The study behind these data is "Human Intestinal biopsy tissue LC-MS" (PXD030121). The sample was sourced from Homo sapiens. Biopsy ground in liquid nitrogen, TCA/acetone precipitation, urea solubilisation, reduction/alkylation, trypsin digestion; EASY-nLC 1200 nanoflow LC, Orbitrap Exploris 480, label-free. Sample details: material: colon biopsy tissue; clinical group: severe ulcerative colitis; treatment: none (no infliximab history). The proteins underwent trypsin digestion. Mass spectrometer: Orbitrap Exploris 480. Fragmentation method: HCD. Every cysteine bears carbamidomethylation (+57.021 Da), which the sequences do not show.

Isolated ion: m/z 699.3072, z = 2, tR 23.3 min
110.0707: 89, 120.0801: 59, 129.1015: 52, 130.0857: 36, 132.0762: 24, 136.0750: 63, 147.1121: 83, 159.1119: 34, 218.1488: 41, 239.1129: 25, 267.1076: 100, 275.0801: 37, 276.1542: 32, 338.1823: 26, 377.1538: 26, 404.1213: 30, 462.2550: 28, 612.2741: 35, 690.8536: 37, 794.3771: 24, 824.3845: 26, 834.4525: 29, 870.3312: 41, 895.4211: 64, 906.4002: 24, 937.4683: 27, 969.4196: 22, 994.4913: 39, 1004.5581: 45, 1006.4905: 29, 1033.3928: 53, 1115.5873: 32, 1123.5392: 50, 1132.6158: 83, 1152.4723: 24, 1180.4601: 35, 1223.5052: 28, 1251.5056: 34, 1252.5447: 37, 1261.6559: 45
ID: NCEVTNLNDYR
Est. probability: 99%
Close rivals: none close
Modifications: only the fixed ones | Molecular formula: C56H88N18O22S | Calculated mass: 1396.6041 Da | Error: -3.1 ppm | Bonds covered: 6 of 10 | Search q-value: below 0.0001 | Termini: one end was not made by the enzyme
Annotation:
- y2+, 338.1823
- y6+, 794.3771
- y7+, 895.4211
- y8+, 994.4913
- y9+, 1123.5392
- b2+, 275.0801
- b3+, 404.1213
- b10+, 1223.5052
- Y immonium, 136.0750